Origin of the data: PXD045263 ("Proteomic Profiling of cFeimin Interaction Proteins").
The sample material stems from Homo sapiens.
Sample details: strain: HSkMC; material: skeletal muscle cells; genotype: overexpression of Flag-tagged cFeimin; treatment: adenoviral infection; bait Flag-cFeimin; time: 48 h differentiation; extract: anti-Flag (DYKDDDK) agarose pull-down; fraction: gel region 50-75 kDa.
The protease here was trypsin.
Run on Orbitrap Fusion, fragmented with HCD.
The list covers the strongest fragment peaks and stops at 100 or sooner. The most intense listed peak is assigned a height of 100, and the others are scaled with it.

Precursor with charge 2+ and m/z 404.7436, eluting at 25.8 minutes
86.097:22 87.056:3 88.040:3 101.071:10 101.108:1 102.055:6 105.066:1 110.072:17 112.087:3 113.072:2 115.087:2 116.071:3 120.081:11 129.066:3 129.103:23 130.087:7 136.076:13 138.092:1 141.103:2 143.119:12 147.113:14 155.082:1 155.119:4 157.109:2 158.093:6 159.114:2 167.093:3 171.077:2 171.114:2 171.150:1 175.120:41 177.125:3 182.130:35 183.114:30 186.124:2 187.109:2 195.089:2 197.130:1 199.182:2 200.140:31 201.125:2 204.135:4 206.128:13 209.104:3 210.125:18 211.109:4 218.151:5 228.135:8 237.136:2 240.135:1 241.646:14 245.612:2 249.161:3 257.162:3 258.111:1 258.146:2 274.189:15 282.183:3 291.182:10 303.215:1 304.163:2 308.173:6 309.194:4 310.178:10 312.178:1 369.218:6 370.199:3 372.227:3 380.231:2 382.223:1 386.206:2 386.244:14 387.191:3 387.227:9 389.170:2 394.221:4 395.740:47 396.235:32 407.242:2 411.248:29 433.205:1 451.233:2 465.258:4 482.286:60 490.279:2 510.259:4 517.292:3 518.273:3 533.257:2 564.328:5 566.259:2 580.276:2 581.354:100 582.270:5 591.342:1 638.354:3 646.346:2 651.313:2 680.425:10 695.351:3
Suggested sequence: QVVAHVR
Assignment confidence: 0.99
Modified residues: none
Protein match: Protein PML (PML, P29590)
Protein positions: 285-291
Taxon: Homo sapiens
Neutral mass: 807.473 Da
Ions assigned:
175.120	y1 +R
274.189	y2 +V
411.248	y3 +H
482.286	y4 +A
241.646	y4(2+)
581.354	y5 +V
291.182	y5(2+)
680.425	y6 +V
228.135	b2 +QV
157.109	y1-H2O
158.093	y1-NH3
257.162	y2-NH3
394.221	y3-NH3
465.258	y4-NH3
564.328	y5-NH3
210.125	b2-H2O
211.109	b2-NH3
309.194	b3-H2O
310.178	b3-NH3
380.231	b4-H2O
517.292	b5-H2O
518.273	b5-NH3
101.071	a1
200.140	a2
395.740	precursor-H2O(2+)
396.235	precursor-NH3(2+)
143.119	internal VA-CO
171.114	internal VA
209.104	internal AH
237.136	internal HV
308.173	internal VAH
407.242	internal VVAH
110.072	imm H
112.087	imm R-NH3